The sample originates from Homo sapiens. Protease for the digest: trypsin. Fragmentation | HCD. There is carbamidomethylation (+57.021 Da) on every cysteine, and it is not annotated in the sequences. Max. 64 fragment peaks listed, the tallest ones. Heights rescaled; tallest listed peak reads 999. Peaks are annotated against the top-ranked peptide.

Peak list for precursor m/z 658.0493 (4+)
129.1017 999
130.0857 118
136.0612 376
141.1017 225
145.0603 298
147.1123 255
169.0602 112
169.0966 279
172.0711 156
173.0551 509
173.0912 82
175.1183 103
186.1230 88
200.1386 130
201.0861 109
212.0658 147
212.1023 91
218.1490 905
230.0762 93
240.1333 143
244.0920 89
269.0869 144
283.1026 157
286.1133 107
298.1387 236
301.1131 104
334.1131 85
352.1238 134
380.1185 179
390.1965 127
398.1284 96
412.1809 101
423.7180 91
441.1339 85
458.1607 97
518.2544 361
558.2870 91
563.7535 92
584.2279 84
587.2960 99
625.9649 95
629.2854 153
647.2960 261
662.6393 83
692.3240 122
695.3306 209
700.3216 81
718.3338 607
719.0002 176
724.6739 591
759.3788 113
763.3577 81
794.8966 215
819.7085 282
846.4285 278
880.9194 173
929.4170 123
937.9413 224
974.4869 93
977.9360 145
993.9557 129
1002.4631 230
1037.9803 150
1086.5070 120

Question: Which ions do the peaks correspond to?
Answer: [(129.10, "y1-H2O"), (130.09, "y1-NH3"), (141.10, "internal-PA-CO"), (145.06, "a1"), (147.11, "y1"), (169.10, "internal-PA"), (172.07, "internal-GN"), (173.06, "b1"), (173.09, "internal-AE-CO"), (200.14, "y2-H2O"), (201.09, "internal-AE"), (212.07, "b2-H2O"), (212.10, "internal-NP"), (218.15, "y2"), (230.08, "b2"), (244.09, "internal-EN"), (283.10, "internal-ENG-H2O"), (286.11, "internal-GNN"), (298.14, "internal-PAE"), (301.11, "internal-ENG"), (390.20, "y4"), (412.18, "internal-NPAE"), (423.72, "y9++"), (441.13, "b4-NH3"), (458.16, "b4"), (518.25, "y6"), (584.23, "internal-PAENGD"), (587.30, "y12++"), (629.29, "y7-H2O"), (647.30, "y7"), (692.32, "y21+++"), (695.33, "y14++"), (700.32, "y8-H2O"), (718.33, "y8"), (724.67, "y22+++"), (759.38, "y15++"), (794.90, "y16++"), (819.71, "y25+++"), (846.43, "y9"), (880.92, "y18++"), (937.94, "y19++"), (974.49, "y10"), (993.96, "y20-NH3++"), (1002.46, "y20++"), (1037.98, "y21++"), (1086.51, "y22++")]

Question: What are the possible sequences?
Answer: [Carbamyl]-EGNNPAENGDAKTDQAQKAEGAGDAK
Est. probability: 99%
Not ruled out: n/a

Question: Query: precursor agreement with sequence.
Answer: Expected m/z 658.0485; deviation +1.3 ppm.

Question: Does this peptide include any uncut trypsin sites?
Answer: The sequence shows 2: after K12 and K18.